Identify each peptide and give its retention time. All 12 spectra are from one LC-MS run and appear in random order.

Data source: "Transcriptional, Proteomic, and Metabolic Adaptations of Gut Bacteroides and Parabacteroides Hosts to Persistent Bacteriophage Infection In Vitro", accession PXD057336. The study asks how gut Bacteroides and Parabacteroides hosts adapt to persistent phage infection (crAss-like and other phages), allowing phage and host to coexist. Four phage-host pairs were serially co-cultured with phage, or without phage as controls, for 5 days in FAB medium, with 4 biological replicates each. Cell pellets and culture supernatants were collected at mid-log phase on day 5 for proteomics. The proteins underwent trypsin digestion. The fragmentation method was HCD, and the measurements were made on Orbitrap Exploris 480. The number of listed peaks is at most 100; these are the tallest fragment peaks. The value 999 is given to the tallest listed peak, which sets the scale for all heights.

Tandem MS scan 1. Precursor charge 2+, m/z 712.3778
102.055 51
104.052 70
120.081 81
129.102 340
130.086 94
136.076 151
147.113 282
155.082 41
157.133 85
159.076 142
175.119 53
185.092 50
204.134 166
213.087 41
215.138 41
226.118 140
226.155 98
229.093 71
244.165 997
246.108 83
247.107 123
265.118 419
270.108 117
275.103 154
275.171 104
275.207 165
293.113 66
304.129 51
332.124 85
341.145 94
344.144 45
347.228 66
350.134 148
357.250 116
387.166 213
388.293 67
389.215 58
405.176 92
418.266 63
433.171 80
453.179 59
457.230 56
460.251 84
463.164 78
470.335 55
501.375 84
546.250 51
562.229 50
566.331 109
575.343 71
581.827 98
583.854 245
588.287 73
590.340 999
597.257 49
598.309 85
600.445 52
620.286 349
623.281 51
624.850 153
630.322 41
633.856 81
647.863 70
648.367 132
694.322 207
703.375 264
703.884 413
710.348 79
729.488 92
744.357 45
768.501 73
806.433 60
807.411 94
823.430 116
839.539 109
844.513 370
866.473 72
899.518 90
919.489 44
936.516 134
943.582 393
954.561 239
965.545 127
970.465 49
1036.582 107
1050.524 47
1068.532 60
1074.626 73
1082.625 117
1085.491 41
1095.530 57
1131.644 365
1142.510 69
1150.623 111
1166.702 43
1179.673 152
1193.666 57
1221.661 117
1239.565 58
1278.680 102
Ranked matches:
1. EYGMVDEVLIKK: 99%
Labelled peaks: y1+ +K (147.113), y2+ +K (275.207), y3+ +I (388.293), y4+ +L (501.375), y5+ +V (600.445), y6+ +E (729.488), y7+ +D (844.513), y8+ +V (943.582), y9+ +M (1074.626), y10+ +G (1131.644), y10++ (566.331), y11++ +Y (647.863), b2+ +EY (293.113), b3+ +G (350.134), y1-H2O+ (129.102), y1-NH3+ (130.086), b2-H2O+ (275.103), b3-H2O+ (332.124), b4-H2O+ (463.164), b5-H2O+ (562.229), b11-H2O++ (630.322), a1+ (102.055), a2+ (265.118), parent-H2O++ (703.375), int. VDE (344.144), int. DEVL (457.230), imm M (104.052), imm Y (136.076)
Probably mixed in: TGSPQDANAILIPK [z=2] - b2+ (159.076), y2+ (244.165), b3+ (246.108), y3+ (357.250), y4+ (470.335), y7+ (768.501), y8+ (839.539), y9+ (954.561), b11+ (1068.532), y10+ (1082.625), y11+ (1179.673)
Recorded at 64.7 min

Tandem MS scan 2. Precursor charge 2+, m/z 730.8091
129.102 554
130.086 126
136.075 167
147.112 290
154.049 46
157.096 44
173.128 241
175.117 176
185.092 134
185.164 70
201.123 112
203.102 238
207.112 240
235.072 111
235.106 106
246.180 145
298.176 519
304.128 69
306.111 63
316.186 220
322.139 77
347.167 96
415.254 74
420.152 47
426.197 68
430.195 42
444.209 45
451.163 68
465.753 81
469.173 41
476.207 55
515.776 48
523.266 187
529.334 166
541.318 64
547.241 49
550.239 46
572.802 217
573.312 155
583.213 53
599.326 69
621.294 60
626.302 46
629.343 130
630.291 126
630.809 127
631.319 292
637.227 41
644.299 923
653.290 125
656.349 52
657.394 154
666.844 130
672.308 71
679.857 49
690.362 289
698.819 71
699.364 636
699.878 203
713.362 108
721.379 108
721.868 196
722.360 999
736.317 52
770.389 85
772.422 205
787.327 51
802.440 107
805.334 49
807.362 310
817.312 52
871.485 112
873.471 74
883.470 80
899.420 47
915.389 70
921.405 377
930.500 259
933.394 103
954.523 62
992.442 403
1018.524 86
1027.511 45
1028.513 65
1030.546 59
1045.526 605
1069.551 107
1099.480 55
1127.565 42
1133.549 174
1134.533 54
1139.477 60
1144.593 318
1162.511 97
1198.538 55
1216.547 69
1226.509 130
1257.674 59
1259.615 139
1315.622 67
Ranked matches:
1. AYSM(+15.99)ANYPAEGDR: 99%
Labelled peaks: y1+ +R (175.117), y3+ +GD (347.167), y4+ +E (476.207), y5+ +A (547.241), y6+ +P (644.299), y7+ +Y (807.362), y8+ +N (921.405), y9+ +A (992.442), y10+ +M(+15.99) (1139.477), y11+ +S (1226.509), b2+ +AY (235.106), b3+ +S (322.139), b4+ +M(+15.99) (469.173), b7+ +ANY (817.312), y11-CH4SO+ (1162.511), b3-H2O+ (304.128), b4-H2O+ (451.163), b6-NH3+ (637.227), a2+ (207.112), int. SM(+15.99)A (306.111), int. SM(+15.99)AN (420.152), imm Y (136.075)
Probably mixed in: EAKDM(+15.99)VDGAPSVVK [z=2] - y1+ (147.112), y2+ (246.180), b4+ (444.209), y5+ (529.334), y7+ (657.394), y8+ (772.422), b7+ (805.334), y9+ (871.485), b9+ (933.394), y10+ (1018.524), y11+ (1133.549), b12+ (1216.547), b13+ (1315.622)
Recorded at 42.9 min

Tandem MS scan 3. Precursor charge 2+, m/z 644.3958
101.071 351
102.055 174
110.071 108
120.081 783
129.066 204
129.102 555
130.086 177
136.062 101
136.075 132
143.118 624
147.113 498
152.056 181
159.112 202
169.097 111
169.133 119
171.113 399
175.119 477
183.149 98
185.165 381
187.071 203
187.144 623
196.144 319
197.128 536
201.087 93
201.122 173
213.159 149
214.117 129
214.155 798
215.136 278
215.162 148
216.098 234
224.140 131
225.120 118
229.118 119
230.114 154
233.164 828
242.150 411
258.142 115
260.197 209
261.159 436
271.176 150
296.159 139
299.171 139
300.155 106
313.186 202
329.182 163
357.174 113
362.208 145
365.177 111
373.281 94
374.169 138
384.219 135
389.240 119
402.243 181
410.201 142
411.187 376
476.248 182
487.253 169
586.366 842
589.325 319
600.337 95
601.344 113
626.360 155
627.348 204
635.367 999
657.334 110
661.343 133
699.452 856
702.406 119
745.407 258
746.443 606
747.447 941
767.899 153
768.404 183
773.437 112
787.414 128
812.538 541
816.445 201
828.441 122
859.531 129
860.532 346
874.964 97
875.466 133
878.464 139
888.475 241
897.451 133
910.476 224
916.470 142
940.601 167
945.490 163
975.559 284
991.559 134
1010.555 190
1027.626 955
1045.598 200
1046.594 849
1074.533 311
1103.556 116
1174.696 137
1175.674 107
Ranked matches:
1. IFSQLIGQLIR: 99%
Labelled peaks: y1+ +R (175.119), y5+ (586.366), y6+ +I (699.452), y7+ +L (812.538), y8+ +Q (940.601), y9+ +S (1027.626), y10+ +F (1174.696), b2+ +IF (261.159), b4+ +SQ (476.248), b5+ +L (589.325), b6+ +I (702.406), y2-NH3+ (271.176), a2+ (233.164), int. IGQ (299.171), int. SQL (329.182), imm Q (101.071), imm F (120.081)
Probably mixed in: QIADLPFELLK [z=2] - y1+ (147.113), b2+ (242.150), y2+ (260.197), b3+ (313.186), y3+ (373.281), y6+ (746.443), y7+ (859.531), y9+ (1045.598)
Recorded at 104.1 min

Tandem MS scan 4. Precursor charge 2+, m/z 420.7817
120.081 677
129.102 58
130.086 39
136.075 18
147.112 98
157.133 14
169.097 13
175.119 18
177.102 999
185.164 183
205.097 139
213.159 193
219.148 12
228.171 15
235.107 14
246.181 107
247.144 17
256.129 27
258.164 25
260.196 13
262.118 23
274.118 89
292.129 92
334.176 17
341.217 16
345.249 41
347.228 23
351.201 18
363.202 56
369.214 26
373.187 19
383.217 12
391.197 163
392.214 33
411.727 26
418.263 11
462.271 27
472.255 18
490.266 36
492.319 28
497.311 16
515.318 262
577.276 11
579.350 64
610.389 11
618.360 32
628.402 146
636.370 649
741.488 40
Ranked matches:
1. VLIPASLK: 99%
Labelled peaks: y1+ +K (147.112), y2+ +L (260.196), y3+ +S (347.228), y4+ +A (418.263), y5+ +P (515.318), y5++ (258.164), y6+ +I (628.402), y7+ +L (741.488), b2+ +VL (213.159), y1-H2O+ (129.102), y1-NH3+ (130.086), y5-H2O+ (497.311), y6-H2O+ (610.389), a2+ (185.164), int. PAS (256.129), int. IPAS (369.214)
Probably mixed in: GFGSFVVK [z=2] - b2+ (205.097), y2+ (246.181), b3+ (262.118), y3+ (345.249), y4+ (492.319), y5+ (579.350), y6+ (636.370)
Recorded at 61.4 min

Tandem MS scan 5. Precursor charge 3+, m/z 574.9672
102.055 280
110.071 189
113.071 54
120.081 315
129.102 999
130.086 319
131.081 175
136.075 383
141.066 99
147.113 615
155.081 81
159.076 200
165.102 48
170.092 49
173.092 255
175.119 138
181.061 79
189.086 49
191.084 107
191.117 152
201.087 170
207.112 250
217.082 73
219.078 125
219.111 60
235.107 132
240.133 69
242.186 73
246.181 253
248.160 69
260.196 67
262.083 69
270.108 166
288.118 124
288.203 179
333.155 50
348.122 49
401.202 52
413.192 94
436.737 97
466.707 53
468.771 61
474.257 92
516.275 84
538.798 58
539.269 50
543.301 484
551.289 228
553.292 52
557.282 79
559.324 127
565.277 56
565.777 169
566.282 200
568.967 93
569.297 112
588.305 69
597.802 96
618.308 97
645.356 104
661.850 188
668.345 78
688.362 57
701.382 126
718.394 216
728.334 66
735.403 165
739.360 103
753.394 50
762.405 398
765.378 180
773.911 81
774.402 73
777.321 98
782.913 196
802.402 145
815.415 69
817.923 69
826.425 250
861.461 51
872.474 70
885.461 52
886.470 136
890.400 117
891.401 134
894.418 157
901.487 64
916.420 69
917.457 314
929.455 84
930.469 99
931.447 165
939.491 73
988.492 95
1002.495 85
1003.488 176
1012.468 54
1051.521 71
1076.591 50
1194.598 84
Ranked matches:
1. ASELKTAKEFNEEVK: 99%
Labelled peaks: y1+ +K (147.113), y2+ +V (246.181), y5+ +NEE (618.308), y6+ +F (765.378), y7+ +E (894.418), y10+ +TAK (1194.598), y10++ (597.802), y11++ +K (661.850), y12++ +L (718.394), y13++ +E (782.913), y14++ +S (826.425), y14+++ (551.289), b2+ +AS (159.076), b3+ +E (288.118), b4+ +L (401.202), b7+ +KTA (701.382), b10++ +KEF (553.292), b13++ +NEE (739.360), y1-H2O+ (129.102), y1-NH3+ (130.086), y13-H2O++ (773.911), y13-NH3++ (774.402), y14-NH3++ (817.923), b2-H2O+ (141.066), b3-H2O+ (270.108), a2+ (131.081), parent-H2O+++ (568.967), parent-NH3+++ (569.297), imm E (102.055), imm F (120.081)
Probably mixed in: AFNFANQAHK [z=2] - b2+ (219.111), b3+ (333.155), y6+ (668.345), y7+ (815.415), y8+ (929.455)
Recorded at 42.3 min

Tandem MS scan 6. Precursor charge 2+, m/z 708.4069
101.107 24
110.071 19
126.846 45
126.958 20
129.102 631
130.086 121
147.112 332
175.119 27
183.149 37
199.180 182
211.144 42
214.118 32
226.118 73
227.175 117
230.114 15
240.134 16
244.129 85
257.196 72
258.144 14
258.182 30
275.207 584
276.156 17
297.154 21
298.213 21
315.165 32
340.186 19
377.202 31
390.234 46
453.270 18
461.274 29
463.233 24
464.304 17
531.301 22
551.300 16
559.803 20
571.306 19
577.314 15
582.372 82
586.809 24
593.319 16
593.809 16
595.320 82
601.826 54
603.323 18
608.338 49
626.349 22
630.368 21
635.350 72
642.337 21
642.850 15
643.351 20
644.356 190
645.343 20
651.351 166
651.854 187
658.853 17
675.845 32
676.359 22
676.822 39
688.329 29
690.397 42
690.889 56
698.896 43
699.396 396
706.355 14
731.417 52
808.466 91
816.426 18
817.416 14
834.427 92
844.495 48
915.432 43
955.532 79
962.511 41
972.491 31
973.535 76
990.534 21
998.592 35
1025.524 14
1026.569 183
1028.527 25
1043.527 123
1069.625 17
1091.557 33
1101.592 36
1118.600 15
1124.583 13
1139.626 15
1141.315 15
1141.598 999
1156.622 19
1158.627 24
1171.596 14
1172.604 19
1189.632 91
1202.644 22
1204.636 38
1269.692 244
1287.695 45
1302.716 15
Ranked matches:
1. LLAQRPEFADKK: 99%
Labelled peaks: y1+ +K (147.112), y2+ +K (275.207), y3+ +D (390.234), y4+ +A (461.274), y5+ +F (608.338), y7+ +PE (834.427), y8+ +R (990.534), y9+ +Q (1118.600), y9++ (559.803), y10+ +A (1189.632), y10++ (595.320), y11+ +L (1302.716), y11++ (651.854), b2+ +LL (227.175), b3+ +A (298.213), b5+ +QR (582.372), b7+ +PE (808.466), b8+ +F (955.532), b9+ +A (1026.569), b10+ +D (1141.598), b10++ (571.306), b11+ +K (1269.692), b11++ (635.350), y1-H2O+ (129.102), y1-NH3+ (130.086), y2-H2O+ (257.196), y2-NH3+ (258.182), y7-H2O+ (816.426), y7-NH3+ (817.416), y10-NH3+ (1172.604), y10-NH3++ (586.809), y11-H2O++ (642.850), y11-NH3++ (643.351), b10-NH3+ (1124.583), b11-H2O++ (626.349), a2+ (199.180), parent-H2O++ (699.396), int. DK (244.129), int. ADK (315.165), int. PEFADK (688.329), imm K (101.107)
Recorded at 41.1 min

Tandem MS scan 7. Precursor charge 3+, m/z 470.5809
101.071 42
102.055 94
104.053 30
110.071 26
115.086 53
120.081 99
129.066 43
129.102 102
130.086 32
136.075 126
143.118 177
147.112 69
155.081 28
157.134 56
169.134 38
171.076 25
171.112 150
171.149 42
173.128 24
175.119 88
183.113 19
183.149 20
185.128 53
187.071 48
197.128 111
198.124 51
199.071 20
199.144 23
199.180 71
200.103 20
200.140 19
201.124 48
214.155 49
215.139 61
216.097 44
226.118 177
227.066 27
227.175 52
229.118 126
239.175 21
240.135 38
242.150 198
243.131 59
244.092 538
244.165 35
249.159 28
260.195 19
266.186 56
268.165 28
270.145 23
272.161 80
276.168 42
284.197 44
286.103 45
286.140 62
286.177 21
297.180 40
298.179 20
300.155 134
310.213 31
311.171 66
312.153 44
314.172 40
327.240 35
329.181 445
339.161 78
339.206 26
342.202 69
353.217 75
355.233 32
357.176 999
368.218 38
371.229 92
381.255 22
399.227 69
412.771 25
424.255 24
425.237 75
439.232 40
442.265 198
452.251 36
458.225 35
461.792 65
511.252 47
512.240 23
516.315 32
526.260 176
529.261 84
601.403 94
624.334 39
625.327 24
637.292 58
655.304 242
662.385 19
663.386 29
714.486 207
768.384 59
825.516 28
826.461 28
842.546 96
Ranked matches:
1. NTLEAIIESYTR: 99%
Labelled peaks: y1+ +R (175.119), y2+ +T (276.168), y3+ +Y (439.232), y4+ +S (526.260), y5+ +E (655.304), y6+ +I (768.384), b2+ +NT (216.097), b3+ +L (329.181), b4+ +E (458.225), b5+ +A (529.261), y5-H2O+ (637.292), b2-NH3+ (199.071), b3-H2O+ (311.171), b3-NH3+ (312.153), b5-H2O+ (511.252), b5-NH3+ (512.240), b6-H2O+ (624.334), int. LEA (314.172), imm E (102.055), imm Y (136.075)
Recorded at 98.0 min

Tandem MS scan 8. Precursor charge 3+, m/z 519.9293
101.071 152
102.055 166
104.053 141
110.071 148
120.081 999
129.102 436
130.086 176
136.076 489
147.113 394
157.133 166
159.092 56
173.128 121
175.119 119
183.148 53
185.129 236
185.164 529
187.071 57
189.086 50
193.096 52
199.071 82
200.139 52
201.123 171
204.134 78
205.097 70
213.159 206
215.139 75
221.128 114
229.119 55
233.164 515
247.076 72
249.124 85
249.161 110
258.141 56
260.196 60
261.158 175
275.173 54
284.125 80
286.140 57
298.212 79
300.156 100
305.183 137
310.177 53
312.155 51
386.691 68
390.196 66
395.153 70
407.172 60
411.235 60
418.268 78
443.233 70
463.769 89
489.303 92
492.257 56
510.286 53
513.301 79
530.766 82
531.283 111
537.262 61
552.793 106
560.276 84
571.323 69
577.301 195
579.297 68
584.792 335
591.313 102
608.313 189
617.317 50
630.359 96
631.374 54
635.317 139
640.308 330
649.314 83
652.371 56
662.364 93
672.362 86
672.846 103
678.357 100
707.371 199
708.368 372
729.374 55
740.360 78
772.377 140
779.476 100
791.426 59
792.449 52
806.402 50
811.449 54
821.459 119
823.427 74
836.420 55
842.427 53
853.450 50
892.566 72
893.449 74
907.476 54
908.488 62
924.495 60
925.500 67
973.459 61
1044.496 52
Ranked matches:
1. FIEPADLHAEM(+15.99)LR: 99%
Labelled peaks: y1+ +R (175.119), y5+ (635.317), y6+ +H (772.377), y6++ (386.691), y7++ +L (443.233), y10++ +PAD (584.792), y10+++ (390.196), y11++ +E (649.314), b2+ +FI (261.158), y7-CH4SO+ (821.459), y7-CH4SO++ (411.235), y10-CH4SO++ (552.793), y11-CH4SO++ (617.317), y11-H2O++ (640.308), a2+ (233.164), int. PAD (284.125), int. ADL (300.156), imm E (102.055), imm M (104.053), imm H (110.071), imm F (120.081)
Recorded at 71.4 min

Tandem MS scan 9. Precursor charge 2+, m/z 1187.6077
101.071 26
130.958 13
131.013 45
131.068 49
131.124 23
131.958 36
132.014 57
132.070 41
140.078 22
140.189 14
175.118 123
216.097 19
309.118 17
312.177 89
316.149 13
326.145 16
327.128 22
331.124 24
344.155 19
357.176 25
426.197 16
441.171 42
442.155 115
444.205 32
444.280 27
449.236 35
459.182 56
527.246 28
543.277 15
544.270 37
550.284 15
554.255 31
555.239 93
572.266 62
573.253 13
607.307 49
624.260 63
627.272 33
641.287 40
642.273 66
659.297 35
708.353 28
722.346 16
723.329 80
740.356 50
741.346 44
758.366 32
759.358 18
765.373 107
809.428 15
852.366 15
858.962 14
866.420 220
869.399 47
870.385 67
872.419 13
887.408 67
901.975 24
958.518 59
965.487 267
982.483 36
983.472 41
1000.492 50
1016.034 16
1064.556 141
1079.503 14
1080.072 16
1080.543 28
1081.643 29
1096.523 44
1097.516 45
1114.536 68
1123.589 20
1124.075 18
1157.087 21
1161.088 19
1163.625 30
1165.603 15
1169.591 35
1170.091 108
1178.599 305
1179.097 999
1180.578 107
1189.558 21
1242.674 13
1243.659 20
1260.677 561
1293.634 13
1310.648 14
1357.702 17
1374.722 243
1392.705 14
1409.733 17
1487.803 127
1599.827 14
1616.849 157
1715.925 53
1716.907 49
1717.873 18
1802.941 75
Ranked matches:
1. QSQDLSVELNPVVVTGTGTHHR: 99%
Labelled peaks: y1+ +R (175.118), y2+ +H (312.177), y3+ +H (449.236), y4+ +T (550.284), y5+ +G (607.307), y6+ +T (708.353), y7+ +G (765.373), y8+ +T (866.420), y9+ +V (965.487), y10+ +V (1064.556), y11+ +V (1163.625), y12+ +P (1260.677), y13+ +N (1374.722), y14+ +L (1487.803), y15+ +E (1616.849), y16+ +V (1715.925), y17+ +S (1802.941), y17++ (901.975), y18++ +L (958.518), y19++ +D (1016.034), b2+ +QS (216.097), b3+ +Q (344.155), b4+ +D (459.182), b5+ +L (572.266), b6+ +S (659.297), b7+ +V (758.366), b8+ +E (887.408), b9+ +L (1000.492), b10+ +N (1114.536), b12+ +PV (1310.648), b13+ +V (1409.733), y12-H2O+ (1242.674), y12-NH3+ (1243.659), y13-NH3+ (1357.702), y15-NH3+ (1599.827), b3-H2O+ (326.145), b3-NH3+ (327.128), b4-H2O+ (441.171), b4-NH3+ (442.155), b5-H2O+ (554.255), b5-NH3+ (555.239), b6-H2O+ (641.287), b6-NH3+ (642.273), b7-H2O+ (740.356), b7-NH3+ (741.346), b8-H2O+ (869.399), b8-NH3+ (870.385), b9-H2O+ (982.483), b9-NH3+ (983.472), b10-H2O+ (1096.523), b10-NH3+ (1097.516), b12-NH3+ (1293.634), b13-NH3+ (1392.705), a1+ (101.071), a5+ (544.270), parent-H2O++ (1178.599), parent-NH3++ (1179.097), int. DLS (316.149), int. SQD (331.124), int. QDL (357.176), int. SQDL (444.205)
Recorded at 63.2 min

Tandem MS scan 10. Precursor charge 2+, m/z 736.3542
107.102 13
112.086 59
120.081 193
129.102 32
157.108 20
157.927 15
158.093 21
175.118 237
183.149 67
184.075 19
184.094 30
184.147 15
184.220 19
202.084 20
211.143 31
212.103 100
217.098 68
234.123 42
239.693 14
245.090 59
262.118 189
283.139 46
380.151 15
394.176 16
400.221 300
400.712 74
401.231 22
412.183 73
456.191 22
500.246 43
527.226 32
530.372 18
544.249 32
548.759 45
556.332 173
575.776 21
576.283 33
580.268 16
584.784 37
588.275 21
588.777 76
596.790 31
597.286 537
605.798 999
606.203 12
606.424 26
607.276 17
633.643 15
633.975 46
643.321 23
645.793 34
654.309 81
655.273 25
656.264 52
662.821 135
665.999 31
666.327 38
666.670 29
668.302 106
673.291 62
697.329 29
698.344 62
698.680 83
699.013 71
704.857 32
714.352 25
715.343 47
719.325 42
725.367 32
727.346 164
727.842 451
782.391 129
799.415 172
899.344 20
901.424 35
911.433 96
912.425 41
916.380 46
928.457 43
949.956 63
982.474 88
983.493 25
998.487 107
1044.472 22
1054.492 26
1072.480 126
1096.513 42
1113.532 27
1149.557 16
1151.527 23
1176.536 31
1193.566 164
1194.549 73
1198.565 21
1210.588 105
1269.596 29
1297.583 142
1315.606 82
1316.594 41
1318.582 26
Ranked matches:
1. FNPNAEGGERPQR: 99%
Labelled peaks: y1+ +R (175.118), y4+ +RPQ (556.332), y7+ +GGE (799.415), y8+ +E (928.457), y9++ +A (500.246), y10+ +N (1113.532), y11+ +P (1210.588), y11++ (605.798), y12++ +N (662.821), b2+ +FN (262.118), b5+ +PNA (544.249), b6+ +E (673.291), b9+ +GGE (916.380), b10+ +R (1072.480), b12+ +PQ (1297.583), y1-H2O+ (157.108), y1-NH3+ (158.093), y6-NH3+ (725.367), y7-NH3+ (782.391), y8-NH3+ (911.433), y9-NH3+ (982.474), y10-NH3+ (1096.513), y10-NH3++ (548.759), y11-NH3+ (1193.566), y11-H2O++ (596.790), y11-NH3++ (597.286), y12-NH3++ (654.309), b2-NH3+ (245.090), b4-NH3+ (456.191), b5-NH3+ (527.226), b6-NH3+ (656.264), b9-NH3+ (899.344), b11-H2O+ (1151.527), a2+ (234.123), a12+ (1269.596), parent-H2O++ (727.346), parent-NH3++ (727.842), int. NP (212.103), int. PNA (283.139), int. PNAE (412.183), imm R-NH3 (112.086), imm F (120.081)
Recorded at 34.9 min

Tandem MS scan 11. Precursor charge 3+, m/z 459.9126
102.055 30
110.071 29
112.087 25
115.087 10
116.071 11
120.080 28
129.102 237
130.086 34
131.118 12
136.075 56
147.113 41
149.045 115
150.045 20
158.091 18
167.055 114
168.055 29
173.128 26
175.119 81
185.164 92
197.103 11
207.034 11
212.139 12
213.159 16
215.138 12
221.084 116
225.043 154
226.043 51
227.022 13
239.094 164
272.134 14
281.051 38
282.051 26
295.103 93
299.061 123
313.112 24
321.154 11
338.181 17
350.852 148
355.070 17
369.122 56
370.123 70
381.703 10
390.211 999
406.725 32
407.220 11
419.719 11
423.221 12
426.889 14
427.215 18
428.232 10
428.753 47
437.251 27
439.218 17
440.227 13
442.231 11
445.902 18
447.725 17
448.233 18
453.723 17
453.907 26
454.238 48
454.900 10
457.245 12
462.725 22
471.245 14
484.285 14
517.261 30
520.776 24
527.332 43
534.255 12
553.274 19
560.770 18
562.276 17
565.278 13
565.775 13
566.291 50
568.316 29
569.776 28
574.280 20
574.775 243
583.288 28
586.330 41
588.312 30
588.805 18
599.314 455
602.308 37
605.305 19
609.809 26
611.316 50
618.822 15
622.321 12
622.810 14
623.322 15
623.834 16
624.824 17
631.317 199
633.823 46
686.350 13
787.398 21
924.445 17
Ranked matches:
1. VIDRDGREVYR: 99%
Labelled peaks: y1+ +R (175.119), y2+ +Y (338.181), y3+ +V (437.251), y4+ +E (566.291), y6++ +GR (390.211), y7++ +D (447.725), y8+++ +R (350.852), y9++ +D (583.288), y10+++ +I (426.889), b2+ +VI (213.159), b4+ +DR (484.285), b5+ +D (599.314), b7++ +GR (406.725), b8++ +E (471.245), b9++ +V (520.776), b10++ +Y (602.308), y1-NH3+ (158.091), y2-NH3+ (321.154), y8-NH3++ (517.261), y9-H2O++ (574.280), y9-NH3++ (574.775), y10-NH3++ (631.317), b8-NH3+ (924.445), b8-NH3++ (462.725), a2+ (185.164), parent-H2O+++ (453.907), parent-NH3+++ (454.238), int. DR (272.134), imm E (102.055), imm R-NH3 (112.087), imm Y (136.075)
Recorded at 34.9 min

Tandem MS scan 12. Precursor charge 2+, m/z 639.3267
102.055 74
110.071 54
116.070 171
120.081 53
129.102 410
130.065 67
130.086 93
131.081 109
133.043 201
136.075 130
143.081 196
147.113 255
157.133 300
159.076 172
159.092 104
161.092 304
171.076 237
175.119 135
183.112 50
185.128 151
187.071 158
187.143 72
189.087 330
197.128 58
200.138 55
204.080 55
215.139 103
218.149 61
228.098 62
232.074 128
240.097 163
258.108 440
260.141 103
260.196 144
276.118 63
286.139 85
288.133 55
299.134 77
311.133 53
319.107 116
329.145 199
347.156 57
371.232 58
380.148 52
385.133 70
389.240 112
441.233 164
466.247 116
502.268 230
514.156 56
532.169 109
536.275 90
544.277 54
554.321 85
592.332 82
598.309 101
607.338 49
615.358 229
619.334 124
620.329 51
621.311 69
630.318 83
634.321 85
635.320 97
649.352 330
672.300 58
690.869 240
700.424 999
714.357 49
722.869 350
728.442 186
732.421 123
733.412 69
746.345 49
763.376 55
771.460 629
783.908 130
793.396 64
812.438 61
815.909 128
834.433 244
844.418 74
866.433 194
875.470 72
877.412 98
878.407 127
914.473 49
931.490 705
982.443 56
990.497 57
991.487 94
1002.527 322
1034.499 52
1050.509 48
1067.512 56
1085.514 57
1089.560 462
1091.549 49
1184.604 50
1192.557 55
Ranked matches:
1. STSAC(+57.02)APTIEIK: 99%
Labelled peaks: y1+ +K (147.113), y2+ +I (260.196), y3+ +E (389.240), y6+ +PTI (700.424), y7+ +A (771.460), y8+ +C(+57.02) (931.490), y8++ (466.247), y9+ +A (1002.527), y10+ +S (1089.560), b2+ +ST (189.087), b3+ +S (276.118), b4+ +A (347.156), y1-H2O+ (129.102), y1-NH3+ (130.086), y3-H2O+ (371.232), y8-NH3+ (914.473), y10-H2O++ (536.275), b2-H2O+ (171.076), b3-H2O+ (258.108), b4-H2O+ (329.145), a2+ (161.092), parent-H2O++ (630.318), int. SAC(+57.02) (319.107), int. PTIE (441.233), int. PTIEI (554.321), imm E (102.055), imm C(cam) (133.043)
Probably mixed in: EGSEM(+15.99)LINNVR [z=2] - y1+ (175.119), b2+ (187.071), y5+ (615.358), y6+ (728.442), y7+ (875.470), y9+ (1091.549)
Recorded at 53.4 min